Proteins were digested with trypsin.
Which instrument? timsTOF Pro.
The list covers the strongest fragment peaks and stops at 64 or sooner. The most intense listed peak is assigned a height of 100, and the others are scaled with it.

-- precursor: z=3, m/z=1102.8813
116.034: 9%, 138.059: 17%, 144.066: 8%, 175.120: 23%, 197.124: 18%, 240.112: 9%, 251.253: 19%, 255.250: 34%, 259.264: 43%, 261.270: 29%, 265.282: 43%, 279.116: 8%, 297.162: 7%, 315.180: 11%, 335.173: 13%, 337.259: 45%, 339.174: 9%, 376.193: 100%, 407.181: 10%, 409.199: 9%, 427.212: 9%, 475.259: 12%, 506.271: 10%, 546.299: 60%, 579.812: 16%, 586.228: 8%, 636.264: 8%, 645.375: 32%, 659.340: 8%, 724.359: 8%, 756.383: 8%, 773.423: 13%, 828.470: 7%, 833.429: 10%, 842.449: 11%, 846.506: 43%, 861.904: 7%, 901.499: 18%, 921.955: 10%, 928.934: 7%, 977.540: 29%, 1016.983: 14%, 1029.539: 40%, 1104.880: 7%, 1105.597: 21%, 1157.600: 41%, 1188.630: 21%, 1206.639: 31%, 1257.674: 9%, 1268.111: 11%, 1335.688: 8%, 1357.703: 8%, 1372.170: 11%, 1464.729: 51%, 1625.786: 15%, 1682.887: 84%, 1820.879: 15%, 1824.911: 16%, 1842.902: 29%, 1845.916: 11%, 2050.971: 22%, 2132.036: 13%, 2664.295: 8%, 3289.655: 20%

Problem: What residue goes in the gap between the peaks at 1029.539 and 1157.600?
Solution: Gap: 128.061 | Match: glutamine (Q) | Residue mass: 128.059

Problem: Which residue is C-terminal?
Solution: Arginine, symbol R.

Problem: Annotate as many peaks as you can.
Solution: 175.12 -> y1, 376.19 -> y4, 475.26 -> y5, 546.30 -> y6, 645.38 -> y7, 773.42 -> y8, 1029.54 -> y10, 1157.60 -> y11, 1357.70 -> y13, 1682.89 -> y16, 1842.90 -> y17, 921.96 -> y17 2+, 846.51 -> b5, 977.54 -> b6, 1105.60 -> b7, 1206.64 -> b8, 1335.69 -> b9, 1464.73 -> b10, 1820.88 -> b13, 2050.97 -> b15, 506.27 -> y10-H2O 2+, 833.43 -> y16-NH3 2+, 1824.91 -> y17-H2O, 1188.63 -> b8-H2O, 2132.04 -> b16-H2O

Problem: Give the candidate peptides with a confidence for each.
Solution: (tmtpro)-QVNSLMQTEEC(cam)PVETVQQQQVAVSGGR
Confidence in the match: 99%
Alternatives: -

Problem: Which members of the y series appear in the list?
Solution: y1, y4, y5, y6, y7, y8, y10, y11, y13, y16 and y17.

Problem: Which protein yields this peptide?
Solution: Serine incorporator 2 (Serinc2, A0A8C2MGG6), residues 353 to 379; number of other genes with the same peptide: 1.